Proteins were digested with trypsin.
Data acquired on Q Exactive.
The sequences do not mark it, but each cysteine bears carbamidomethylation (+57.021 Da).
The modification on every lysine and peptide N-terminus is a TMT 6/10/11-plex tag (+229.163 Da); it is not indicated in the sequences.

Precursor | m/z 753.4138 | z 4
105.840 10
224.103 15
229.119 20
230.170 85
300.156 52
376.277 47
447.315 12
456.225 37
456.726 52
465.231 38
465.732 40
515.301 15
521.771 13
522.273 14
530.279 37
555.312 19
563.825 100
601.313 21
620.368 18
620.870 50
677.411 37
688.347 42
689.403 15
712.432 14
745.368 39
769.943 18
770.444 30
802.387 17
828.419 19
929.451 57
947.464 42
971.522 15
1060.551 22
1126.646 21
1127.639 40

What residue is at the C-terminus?
Lysine (K)

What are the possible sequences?
EGNASGTTLLDALDAILPPSRPTDK (0.99)

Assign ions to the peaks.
{"int. LD": 229.119, "cleaved tag": 230.170, "int. LDA": 300.156, "y1": 376.277, "y7^2": 515.301, "b3": 530.279, "y8-17^2": 555.312, "y8^2": 563.825, "b4": 601.313, "y9^2": 620.368, "b5": 688.347, "y4": 689.403, "y11^2": 712.432, "b6": 745.368, "y12^2": 769.943, "y12^2 isotope": 770.444, "b8-18": 929.451, "b8": 947.464, "b9": 1060.551, "y8": 1126.646}

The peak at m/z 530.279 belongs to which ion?
Peak m/z 530.279 -> b3: the first 3 residues (EGN), charge 1+.

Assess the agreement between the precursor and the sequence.
The calculated m/z is 753.4170, so the error is -4.2 ppm.